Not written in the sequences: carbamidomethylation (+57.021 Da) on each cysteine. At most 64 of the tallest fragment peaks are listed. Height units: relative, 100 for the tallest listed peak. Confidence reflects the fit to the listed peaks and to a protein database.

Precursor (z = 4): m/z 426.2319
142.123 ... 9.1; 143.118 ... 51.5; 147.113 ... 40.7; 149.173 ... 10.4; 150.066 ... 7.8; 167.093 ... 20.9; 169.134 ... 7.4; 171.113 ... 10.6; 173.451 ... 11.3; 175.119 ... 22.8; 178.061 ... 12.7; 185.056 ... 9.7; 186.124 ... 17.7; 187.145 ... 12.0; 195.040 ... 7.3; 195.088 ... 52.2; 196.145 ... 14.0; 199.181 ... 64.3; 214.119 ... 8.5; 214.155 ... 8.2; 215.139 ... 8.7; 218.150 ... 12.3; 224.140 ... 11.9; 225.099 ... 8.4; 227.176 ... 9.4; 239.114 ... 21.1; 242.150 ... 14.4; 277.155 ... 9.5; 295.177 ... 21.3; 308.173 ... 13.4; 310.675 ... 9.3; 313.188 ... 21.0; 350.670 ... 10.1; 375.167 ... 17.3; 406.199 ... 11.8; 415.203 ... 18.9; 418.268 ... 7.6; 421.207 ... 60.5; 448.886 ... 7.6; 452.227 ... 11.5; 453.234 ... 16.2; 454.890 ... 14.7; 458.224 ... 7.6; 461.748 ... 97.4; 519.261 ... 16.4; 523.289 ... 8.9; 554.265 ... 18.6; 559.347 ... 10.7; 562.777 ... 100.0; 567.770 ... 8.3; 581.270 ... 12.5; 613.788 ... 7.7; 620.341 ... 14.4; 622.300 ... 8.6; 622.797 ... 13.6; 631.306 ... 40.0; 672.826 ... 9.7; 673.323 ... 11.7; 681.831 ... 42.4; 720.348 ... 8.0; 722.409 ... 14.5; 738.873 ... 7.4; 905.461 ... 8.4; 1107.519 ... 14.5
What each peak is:
175.12,y1+ +R
452.23,y3+ +NY
581.27,y4+ +E
461.75,y7++ +GKR
519.26,y8++ +D
562.78,y9++ +S
631.31,y10++ +H
421.21,y10+++
681.83,y11++ +T
454.89,y11+++
227.18,b2+ +LI
720.35,y5-NH3+
905.46,y7-NH3+
453.23,y7-NH3++
1107.52,y9-NH3+
554.27,y9-NH3++
622.30,y10-H2O++
622.80,y10-NH3++
672.83,y11-H2O++
673.32,y11-NH3++
199.18,a2+
186.12,internal GK
187.15,internal LT-CO
215.14,internal LT
225.10,internal HS
239.11,internal TH
Proposed sequence: LILTHSDGKRENYR [99%]
Modifications: none; Elemental formula: C73H120N24O23; Calculated mass: 1700.8958 Da; Intensity explained: 55%; Bonds covered: 9 of 13; Residues whose order the peaks leave open: G8-R10, N12-Y13

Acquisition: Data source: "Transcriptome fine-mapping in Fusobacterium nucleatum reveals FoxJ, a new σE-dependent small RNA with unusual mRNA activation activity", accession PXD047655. The origin of the sample is Fusobacterium nucleatum subsp. nucleatum ATCC 23726. The protease here was trypsin. Mass spectrometer: Orbitrap Fusion. Fragmentation method: HCD.